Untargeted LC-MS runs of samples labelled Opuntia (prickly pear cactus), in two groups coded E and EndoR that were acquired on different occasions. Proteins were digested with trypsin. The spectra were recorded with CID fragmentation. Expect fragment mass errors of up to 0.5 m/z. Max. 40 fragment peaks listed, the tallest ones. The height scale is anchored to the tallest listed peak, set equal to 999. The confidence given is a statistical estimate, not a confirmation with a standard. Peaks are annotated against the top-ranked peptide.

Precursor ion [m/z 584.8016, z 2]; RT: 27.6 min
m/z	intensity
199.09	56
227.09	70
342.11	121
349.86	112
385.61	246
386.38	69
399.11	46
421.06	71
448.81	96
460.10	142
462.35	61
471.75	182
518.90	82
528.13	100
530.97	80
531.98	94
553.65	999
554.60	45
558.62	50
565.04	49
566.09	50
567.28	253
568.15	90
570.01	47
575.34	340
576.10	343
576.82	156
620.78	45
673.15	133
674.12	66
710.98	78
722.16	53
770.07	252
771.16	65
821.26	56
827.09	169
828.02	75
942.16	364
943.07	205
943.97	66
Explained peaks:
518.90,y4
576.10,y5 +G
673.15,y6 +P
770.07,y7 +P
385.61,y7^2
827.09,y8 +G
942.16,y9 +D
471.75,y9^2
528.13,y10^2 +L
227.09,b2 +IL
342.11,b3 +D
399.11,b4 +G
199.09,a2
565.04,a6
575.34,p-H2O^2
674.12,y6 isotope
771.16,y7 isotope
828.02,y8 isotope
943.07,y9 isotope
Shortlist:
1. ILDGPPGSQER (confidence 0.99)
PTMs: none | Chemical formula: C49H81N15O18 | Monoisotopic mass: 1167.5884 Da | Mass error: +0.2 ppm | Explained intensity: 52% | Neutral mass: 1167.589 Da